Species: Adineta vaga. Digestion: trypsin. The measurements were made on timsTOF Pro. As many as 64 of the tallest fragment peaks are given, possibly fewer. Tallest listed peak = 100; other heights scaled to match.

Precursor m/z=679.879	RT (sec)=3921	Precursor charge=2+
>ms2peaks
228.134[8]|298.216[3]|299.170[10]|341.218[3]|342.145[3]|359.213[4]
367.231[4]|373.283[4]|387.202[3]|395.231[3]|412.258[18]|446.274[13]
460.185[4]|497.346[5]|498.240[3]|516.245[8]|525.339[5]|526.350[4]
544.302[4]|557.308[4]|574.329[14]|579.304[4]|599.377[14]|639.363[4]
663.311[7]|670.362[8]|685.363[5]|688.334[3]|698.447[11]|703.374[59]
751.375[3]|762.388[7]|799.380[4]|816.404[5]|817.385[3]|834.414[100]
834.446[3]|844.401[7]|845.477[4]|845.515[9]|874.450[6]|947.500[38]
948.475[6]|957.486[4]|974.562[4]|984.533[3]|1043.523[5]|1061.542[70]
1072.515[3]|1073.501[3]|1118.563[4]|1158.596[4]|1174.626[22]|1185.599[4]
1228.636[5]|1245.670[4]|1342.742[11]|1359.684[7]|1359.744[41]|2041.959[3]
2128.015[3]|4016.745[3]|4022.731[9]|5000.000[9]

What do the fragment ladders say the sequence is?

Precursor m/z 679.879 at 2+ works out to 1357.743 Da neutral mass.

y fragments, read from the C-terminus, starting with one water and one proton (19.018):
y(n) 446.274: +427.256 = a gap, not read here
y(n) 574.329: +128.055 = Q
y(n) 703.374: +129.045 = E
y(n) 834.414: +131.040 = M
y(n) 947.500: +113.086 = L/I
y(n) 1061.542: +114.042 = N
y(n) 1174.626: +113.084 = L/I
y(n) 1245.670: +71.044 = A
From the last y ion to the intact peptide (MH+): 113.08 = L/I

Reading from the N-terminal end, the b series starts at a proton (1.007):
b(n) 298.216: +297.209 = a gap, not read here
b(n) 412.258: +114.042 = N
b(n) 525.339: +113.081 = L/I
b(n) 984.533: +459.194 = a gap, not read here
What remains between the final b ion and the whole peptide (MH+, less water)? 356.21 = a gap, not read here

From b 984.533, y 446.274 and the neutral mass: 71.05 = A

Sequence with mass gaps: LALNLMEQA[356.21]. I and L are not distinguished.

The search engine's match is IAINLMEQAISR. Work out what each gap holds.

356.21 = ISR (calculated 356.217)
Whole peptide: calculated 1357.739 Da, measured 1357.743.

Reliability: 0.99
Peak assignments:
834.414,y7
1061.542,y9
703.374,y6
947.500,y8
1174.626,y10
412.258,b4
574.329,y5
446.274,y4
299.170,int. AIN
228.134,int. IN
816.404,y7-H2O
1043.523,y9-H2O
497.346,a5
685.363,y6-H2O
1228.636,y11-NH3
525.339,b5
557.308,y5-NH3
579.304,y10-NH3 2+
460.185,int. MEQA
1245.670,y11
639.363,b6-NH3
817.385,y7-NH3
395.231,b4-NH3
984.533,b9
298.216,b3
341.218,int. INL